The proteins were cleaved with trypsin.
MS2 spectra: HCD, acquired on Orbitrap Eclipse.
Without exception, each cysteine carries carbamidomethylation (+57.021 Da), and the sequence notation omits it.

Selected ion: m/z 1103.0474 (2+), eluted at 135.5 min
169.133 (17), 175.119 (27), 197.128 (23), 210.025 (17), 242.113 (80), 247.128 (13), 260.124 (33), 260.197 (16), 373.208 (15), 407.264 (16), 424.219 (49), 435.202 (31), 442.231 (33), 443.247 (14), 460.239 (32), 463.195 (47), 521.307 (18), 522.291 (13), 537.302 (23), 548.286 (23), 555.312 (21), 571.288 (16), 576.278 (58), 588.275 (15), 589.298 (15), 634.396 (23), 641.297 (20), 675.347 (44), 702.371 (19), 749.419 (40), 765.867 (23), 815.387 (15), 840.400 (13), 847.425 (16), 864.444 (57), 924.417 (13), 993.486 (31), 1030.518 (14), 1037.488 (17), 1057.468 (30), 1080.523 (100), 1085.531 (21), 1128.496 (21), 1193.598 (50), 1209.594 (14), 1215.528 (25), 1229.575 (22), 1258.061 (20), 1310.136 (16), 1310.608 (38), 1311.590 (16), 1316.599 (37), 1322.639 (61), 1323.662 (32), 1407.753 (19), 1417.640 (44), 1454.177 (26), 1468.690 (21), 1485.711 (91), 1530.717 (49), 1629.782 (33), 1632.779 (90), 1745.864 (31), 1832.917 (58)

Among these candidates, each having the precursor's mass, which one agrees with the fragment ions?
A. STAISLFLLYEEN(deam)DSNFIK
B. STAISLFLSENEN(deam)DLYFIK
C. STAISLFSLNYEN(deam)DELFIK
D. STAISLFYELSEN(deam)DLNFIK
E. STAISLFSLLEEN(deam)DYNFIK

Candidate D. For the b and y ions, the match counts are 10 for A, 9 for B, 9 for C, 17 for D and 10 for E.

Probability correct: 98%
Ions assigned: 1080.523 -> y9, 1485.711 -> y12, 1632.779 -> y13, 242.113 -> b3-H2O, 1322.639 -> y11, 1832.917 -> y15, 864.444 -> y7, 1193.598 -> y10, 749.419 -> y6, 442.231 -> b5-H2O, 260.124 -> b3, 1323.662 -> b12-H2O, 460.239 -> b5, 1745.864 -> y14, 993.486 -> y8, 634.396 -> y5, 555.312 -> b6-H2O, 1468.690 -> y12-NH3, 521.307 -> y4, 407.264 -> y3, 847.425 -> y7-NH3, 260.197 -> y2, 373.208 -> b4